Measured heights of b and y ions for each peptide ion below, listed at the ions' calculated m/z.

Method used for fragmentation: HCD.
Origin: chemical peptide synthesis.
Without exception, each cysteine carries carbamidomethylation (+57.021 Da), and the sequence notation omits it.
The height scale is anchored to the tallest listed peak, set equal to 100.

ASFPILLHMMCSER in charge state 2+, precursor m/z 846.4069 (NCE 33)
159.076 17 b2
175.119 55 y1
403.198 12 b4
475.686 22 y7^2
682.265 24 y5
693.838 48 y11^2
813.305 43 y6
950.364 100 y7
1063.448 69 y8
1176.532 45 y9
1289.616 29 y10
1386.669 44 y11
1517.695 13 b13

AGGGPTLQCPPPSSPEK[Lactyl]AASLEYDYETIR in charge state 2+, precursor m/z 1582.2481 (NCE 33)
175.119 14 y1
340.162 5 b5
389.251 16 y3
441.209 9 b6
554.293 24 b7
681.357 44 y5
682.352 17 b8
796.384 22 y6
959.447 28 y7
1088.490 19 y8
1113.034 50 y19^2
1161.560 100 y20^2
1201.573 7 y9
1288.606 25 y10
1359.643 19 y11
1388.126 19 b26^2
1430.680 18 y12
1856.891 20 y15

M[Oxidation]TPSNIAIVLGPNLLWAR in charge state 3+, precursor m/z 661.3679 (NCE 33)
175.119 27 y1
246.156 4 y2
249.090 6 b2
432.235 11 y3
435.253 11 y7^2
520.306 1 y9^2
545.319 15 y4
547.218 8 b5
658.404 7 y5
660.302 15 b6
731.339 32 b7
772.446 9 y6
844.423 22 b8
869.499 53 y7
926.521 100 y8
943.492 8 b9
1039.605 42 y9
1138.673 14 y10
1251.757 6 y11

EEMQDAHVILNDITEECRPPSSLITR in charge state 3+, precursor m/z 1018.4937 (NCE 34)
175.119 57 y1
259.092 18 b2
390.133 5 b3
435.756 6 y8^2
593.822 19 y10^2
633.218 4 b5
658.343 19 y11^2
704.256 5 b6
773.388 5 y13^2
829.930 32 y14^2
841.315 20 b7
870.504 36 y8
887.444 6 y15^2
940.383 16 b8
944.465 17 y16^2
1001.007 47 y17^2
1053.467 13 b9
1057.549 100 y18^2
1092.488 5 b18^2
1107.083 68 y19^2
1175.613 48 y20^2
1211.131 17 y21^2
1268.645 20 y22^2
1332.674 5 y23^2
1395.621 5 b12

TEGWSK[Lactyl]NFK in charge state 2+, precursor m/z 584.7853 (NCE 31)
147.113 13 y1
231.098 72 b2
288.119 30 b3
294.181 10 y2
348.190 1 y5^2
408.224 16 y3
438.198 3 b7^2
441.229 4 y6^2
469.740 1 y7^2
474.198 2 b4
534.261 1 y8^2
608.340 11 y4
695.372 50 y5
761.346 1 b6
881.452 13 y6
938.473 100 y7
1022.458 1 b8
1067.516 2 y8

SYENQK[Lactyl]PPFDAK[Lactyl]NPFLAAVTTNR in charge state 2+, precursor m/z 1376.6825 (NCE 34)
175.119 54 y1
251.103 29 b2
380.145 18 b3
491.257 65 y4
590.326 29 y5
622.247 53 b5
661.363 58 y6
732.400 64 y7
822.363 25 b6
845.484 20 y8
966.005 79 y17^2
1089.605 100 y10
1203.648 46 y11
1474.801 43 y13
1931.002 36 y17